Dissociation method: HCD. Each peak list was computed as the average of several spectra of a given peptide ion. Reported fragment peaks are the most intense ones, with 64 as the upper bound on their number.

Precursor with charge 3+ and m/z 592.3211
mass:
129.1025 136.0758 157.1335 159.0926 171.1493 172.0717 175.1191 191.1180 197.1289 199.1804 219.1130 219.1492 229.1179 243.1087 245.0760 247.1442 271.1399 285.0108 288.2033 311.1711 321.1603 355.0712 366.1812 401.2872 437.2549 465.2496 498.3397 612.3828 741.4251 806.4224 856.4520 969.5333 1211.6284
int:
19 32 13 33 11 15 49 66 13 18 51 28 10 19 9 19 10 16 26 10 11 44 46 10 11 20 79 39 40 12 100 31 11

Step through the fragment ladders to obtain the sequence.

At charge 3+, a precursor m/z of 592.3211 gives a neutral mass of 1773.941 Da.

In the y series, reading runs from the C-terminus and begins at water plus a proton (19.018):
y1 175.1191: +156.1013 = R
y2 288.2033: +113.0842 = L/I
y3 401.2872: +113.0839 = L/I
y4 498.3397: +97.0525 = P
y5 612.3828: +114.0431 = N
y6 741.4251: +129.0423 = E
y7 856.4520: +115.0269 = D
y8 969.5333: +113.0813 = L/I
y? 1211.6284: +242.0951 = a gap that could be N + Q
Subtracting the last y ion from MH+: 563.32 = a stretch of undetermined residues

b ladder, read from the N-terminal end, beginning with a proton (1.007):
b2 219.1130: +218.1057 = a gap that could be A + F
b3 366.1812: +147.0682 = F
b4 465.2496: +99.0684 = V
b? 806.4224: +341.1728 = a stretch of undetermined residues

Given the precursor mass, the b ion at 465.2496 and the y ion at 1211.6284 break bonds that are 99.08 apart: V

Sequence with mass gaps: <218.1057>FVV<242.0951>LDENPLLR. Leu and Ile weigh the same, so both are written L.

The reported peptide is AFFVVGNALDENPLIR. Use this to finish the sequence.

- AF: calculated 218.106, observed 218.1057
- GNA: calculated 242.102, observed 242.0951
Whole peptide: calculated 1773.941 Da, measured 1773.941.

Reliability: 99%
Fragment ions: {"172.0717": "GN internal", "175.1191": "y1", "191.1180": "a2", "219.1130": "b2", "219.1492": "FV-CO internal", "229.1179": "LD internal", "243.1087": "GNA internal", "245.0760": "DE internal", "247.1442": "FV internal", "271.1399": "VGN internal", "288.2033": "y2", "366.1812": "b3", "401.2872": "y3", "437.2549": "a4", "465.2496": "b4", "498.3397": "y4", "612.3828": "y5", "741.4251": "y6", "806.4224": "b8", "856.4520": "y7", "969.5333": "y8", "1211.6284": "y11"}